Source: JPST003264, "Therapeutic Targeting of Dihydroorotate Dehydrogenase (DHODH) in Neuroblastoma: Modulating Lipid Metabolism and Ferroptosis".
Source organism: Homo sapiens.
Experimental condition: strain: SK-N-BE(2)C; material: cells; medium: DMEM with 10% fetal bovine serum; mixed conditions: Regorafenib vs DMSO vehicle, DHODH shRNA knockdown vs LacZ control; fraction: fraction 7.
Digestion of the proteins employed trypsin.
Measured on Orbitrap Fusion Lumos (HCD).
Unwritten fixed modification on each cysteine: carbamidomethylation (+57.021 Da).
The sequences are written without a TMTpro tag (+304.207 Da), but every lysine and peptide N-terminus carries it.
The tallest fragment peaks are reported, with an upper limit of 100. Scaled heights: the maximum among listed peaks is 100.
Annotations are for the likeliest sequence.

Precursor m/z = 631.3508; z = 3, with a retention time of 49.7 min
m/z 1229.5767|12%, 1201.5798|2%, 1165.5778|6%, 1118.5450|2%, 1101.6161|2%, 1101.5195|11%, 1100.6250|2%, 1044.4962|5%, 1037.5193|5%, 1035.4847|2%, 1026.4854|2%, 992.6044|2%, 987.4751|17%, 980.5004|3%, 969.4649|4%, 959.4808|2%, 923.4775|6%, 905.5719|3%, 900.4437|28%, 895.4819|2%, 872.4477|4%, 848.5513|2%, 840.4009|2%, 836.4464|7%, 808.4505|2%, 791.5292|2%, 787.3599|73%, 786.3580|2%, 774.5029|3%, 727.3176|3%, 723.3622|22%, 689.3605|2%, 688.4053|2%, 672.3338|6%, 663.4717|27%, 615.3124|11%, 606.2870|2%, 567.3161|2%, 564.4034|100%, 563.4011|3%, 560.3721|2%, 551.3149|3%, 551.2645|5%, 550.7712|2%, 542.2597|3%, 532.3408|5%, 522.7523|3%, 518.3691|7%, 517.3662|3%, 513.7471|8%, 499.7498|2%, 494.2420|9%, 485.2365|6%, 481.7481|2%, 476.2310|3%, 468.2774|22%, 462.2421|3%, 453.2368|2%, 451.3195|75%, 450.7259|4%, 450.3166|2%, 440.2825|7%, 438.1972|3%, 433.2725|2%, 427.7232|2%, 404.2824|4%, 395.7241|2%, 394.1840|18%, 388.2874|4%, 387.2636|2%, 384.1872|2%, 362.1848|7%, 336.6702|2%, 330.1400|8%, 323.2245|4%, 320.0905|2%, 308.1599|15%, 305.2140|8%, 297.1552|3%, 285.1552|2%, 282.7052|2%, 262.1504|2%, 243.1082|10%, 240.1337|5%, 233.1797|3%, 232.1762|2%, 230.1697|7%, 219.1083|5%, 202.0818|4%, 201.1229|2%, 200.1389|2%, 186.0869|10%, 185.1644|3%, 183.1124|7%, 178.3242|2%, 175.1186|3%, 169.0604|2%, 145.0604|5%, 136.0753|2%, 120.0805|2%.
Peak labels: 136.0753 (Imm-Y), 145.0604 (internal SG), 183.1124 (internal LS-H2O), 186.0869 (internal GQ), 201.1229 (internal LS), 202.0818 (internal SGG), 243.1082 (internal GGQ), 282.7052 (y2²⁺), 285.1552 (internal GQV), 305.2140 (whole tag), 320.0905 (internal M(+15.99)GD), 330.1400 (internal SGGQ), 440.2825 (a1), 451.3195 (y1), 468.2774 (b1), 551.3149 (b2-CH4SO), 564.4034 (y2), 615.3124 (b2), 663.4717 (y3), 672.3338 (b3), 723.3622 (b4-CH4SO), 774.5029 (y4-NH3), 787.3599 (b4), 791.5292 (y4), 836.4464 (b5-CH4SO), 848.5513 (y5), 872.4477 (a5), 900.4437 (b5), 905.5719 (y6), 923.4775 (b6-CH4SO), 959.4808 (a6), 969.4649 (b6-H2O), 980.5004 (b7-CH4SO), 987.4751 (b6), 992.6044 (y7), 1026.4854 (b7-H2O), 1037.5193 (b8-CH4SO), 1044.4962 (b7), 1101.5195 (b8), 1165.5778 (b9-CH4SO), 1201.5798 (a9), 1229.5767 (b9)
Peptide matches: {"YM(+15.99)GDLSGGQVLK": "99%"}
PTMs: oxidation on M2
Formula: C71[13C]14H140N16[15N]4O25S
Calculated monoisotopic mass: 1891.0370 Da
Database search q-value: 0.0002
Protein match: Heme oxygenase 2 (HMOX2, P30519)
Protein positions: 157-168
Taxon: Homo sapiens